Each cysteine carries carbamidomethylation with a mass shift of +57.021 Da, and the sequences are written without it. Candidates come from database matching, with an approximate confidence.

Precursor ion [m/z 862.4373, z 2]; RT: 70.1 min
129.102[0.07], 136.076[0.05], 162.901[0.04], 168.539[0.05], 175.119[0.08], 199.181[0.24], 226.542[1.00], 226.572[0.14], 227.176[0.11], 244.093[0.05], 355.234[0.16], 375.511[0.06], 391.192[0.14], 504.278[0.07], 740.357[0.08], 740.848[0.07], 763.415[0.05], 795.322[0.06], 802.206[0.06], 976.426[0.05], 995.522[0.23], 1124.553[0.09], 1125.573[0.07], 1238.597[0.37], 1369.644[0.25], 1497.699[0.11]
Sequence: LIQMNESYQLLSER
Certainty: very strong, 99%
Monoisotopic mass: 1722.8611 Da | Cleavages seen: 8 of 13 | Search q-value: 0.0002 | Measured neutral mass: 1722.860 Da | Order not shown by the fragments: S7-L10, S12-E13
Labelled peaks:
mz,ion
175.119,y1
391.192,y3
504.278,y4
995.522,y8
1124.553,y9
1238.597,y10
1369.644,y11
1497.699,y12
227.176,b2
355.234,b3
740.357,y12-H2O++
740.848,y12-NH3++
199.181,a2
244.093,internal NE
136.076,immonium Y

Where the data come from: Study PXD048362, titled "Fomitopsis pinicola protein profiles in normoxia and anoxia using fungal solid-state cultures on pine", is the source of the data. Origin (species): Fomitopsis pinicola. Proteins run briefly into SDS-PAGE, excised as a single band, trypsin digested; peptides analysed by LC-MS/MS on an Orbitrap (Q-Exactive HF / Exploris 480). Proteins were subjected to digestion with trypsin. Measured on Orbitrap Exploris 480.